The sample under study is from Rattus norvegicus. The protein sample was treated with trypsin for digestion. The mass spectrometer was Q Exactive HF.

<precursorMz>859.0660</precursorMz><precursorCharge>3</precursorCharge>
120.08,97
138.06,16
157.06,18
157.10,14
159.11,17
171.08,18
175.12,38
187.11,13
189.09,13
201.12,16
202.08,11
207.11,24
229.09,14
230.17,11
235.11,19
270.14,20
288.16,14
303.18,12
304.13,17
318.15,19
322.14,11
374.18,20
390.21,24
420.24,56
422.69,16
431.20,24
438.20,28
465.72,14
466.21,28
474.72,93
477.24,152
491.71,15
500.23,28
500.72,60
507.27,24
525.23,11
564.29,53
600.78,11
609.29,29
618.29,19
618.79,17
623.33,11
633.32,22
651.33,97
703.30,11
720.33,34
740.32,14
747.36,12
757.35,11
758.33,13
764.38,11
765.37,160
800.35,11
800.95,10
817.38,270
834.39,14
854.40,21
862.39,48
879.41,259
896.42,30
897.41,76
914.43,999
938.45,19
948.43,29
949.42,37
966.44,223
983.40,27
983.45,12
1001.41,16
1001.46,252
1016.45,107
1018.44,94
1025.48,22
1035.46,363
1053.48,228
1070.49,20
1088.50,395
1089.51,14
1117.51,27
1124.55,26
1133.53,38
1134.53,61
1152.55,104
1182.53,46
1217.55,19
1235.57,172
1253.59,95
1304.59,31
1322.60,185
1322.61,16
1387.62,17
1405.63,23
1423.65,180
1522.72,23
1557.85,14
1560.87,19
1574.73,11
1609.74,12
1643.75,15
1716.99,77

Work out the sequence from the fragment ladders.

The precursor is at m/z 859.0660, its charge is 3+, and its neutral mass is 2574.176 Da.

In the y series, reading runs from the C-terminus and begins at water plus a proton (19.018):
y1 175.12: +156.10 = R
y2 303.18: +128.06 = Q
y3 390.21: +87.03 = S
y4 477.24: +87.03 = S
y6 720.33: +243.09 = a mass that would fit D + Q, or E + N, or G + W
y7 817.38: +97.05 = P
y8 914.43: +97.05 = P
y9 1001.46: +87.03 = S
y10 1088.50: +87.04 = S
y11 1235.57: +147.07 = F
y12 1322.60: +87.03 = S
y13 1423.65: +101.05 = T
y14 1522.72: +99.07 = V
y15 1609.74: +87.02 = S
Subtract the last y ion from the whole peptide (MH+): 965.44 = a gap, left open

Beginning at a proton (1.007), read the b ions from the N-terminus:
b1 420.24: +419.23 = maybe D, after taking off the terminal +304.21
b2 507.27: +87.03 = S
b3 564.29: +57.02 = G
b4 651.33: +87.04 = S
b5 765.37: +114.04 = N
b6 879.41: +114.04 = N
b7 966.44: +87.03 = S
b8 1053.48: +87.04 = S
b9 1152.55: +99.07 = V
b10 1253.59: +101.04 = T
b 1574.73: +321.14 = a gap, left open

That gives [419.23 Da]SGSNNSSVTSFSSPP[243.09 Da]SSQR; these steps do not settle the rest.

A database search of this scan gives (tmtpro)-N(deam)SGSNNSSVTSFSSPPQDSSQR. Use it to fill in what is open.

419.23 = (tmtpro)-N(deam) (calculated 419.234)
243.09 = QD (calculated 243.086)
Calculated mass 2574.175 Da; observed 2574.176 Da.

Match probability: 0.99
Fragment ions:
- imm F, 120.08
- int. SV-CO, 159.11
- int. TS-H2O, 171.08
- y1, 175.12
- int. SV, 187.11
- int. TS, 189.09
- int. VT, 201.12
- int. SN, 202.08
- int. SF-CO, 207.11
- int. NN, 229.09
- int. SF, 235.11
- int. SVT-H2O, 270.14
- int. SVT, 288.16
- y2, 303.18
- int. SFS-H2O, 304.13
- int. SFS, 322.14
- y3, 390.21
- b1, 420.24
- int. PPQD, 438.20
- y4, 477.24
- b2, 507.27
- int. PPQDS, 525.23
- b3, 564.29
- y11-H2O++, 609.29
- a4, 623.33
- b4-H2O, 633.32
- b4, 651.33
- y6-NH3, 703.30
- y6, 720.33
- b5-H2O, 747.36
- b5, 765.37
- y7-NH3, 800.35
- y7, 817.38
- b6-NH3, 862.39
- b6, 879.41
- y8-H2O, 896.42
- y8-NH3, 897.41
- y8, 914.43
- a7, 938.45
- b7-H2O, 948.43
- b7-NH3, 949.42
- b7, 966.44
- y9-H2O, 983.45
- y9, 1001.46
- a8, 1025.48
- b8-H2O, 1035.46
- b8, 1053.48
- y10-H2O, 1070.49
- y10, 1088.50
- a9, 1124.55
- b9-H2O, 1134.53
- b9, 1152.55
- y11-H2O, 1217.55
- y11, 1235.57
- b10, 1253.59
- y12-H2O, 1304.59
- y12, 1322.60
- b11-H2O, 1322.61
- y13-H2O, 1405.63
- y13, 1423.65
- y14, 1522.72
- b13, 1574.73
- y15, 1609.74
- b14-H2O, 1643.75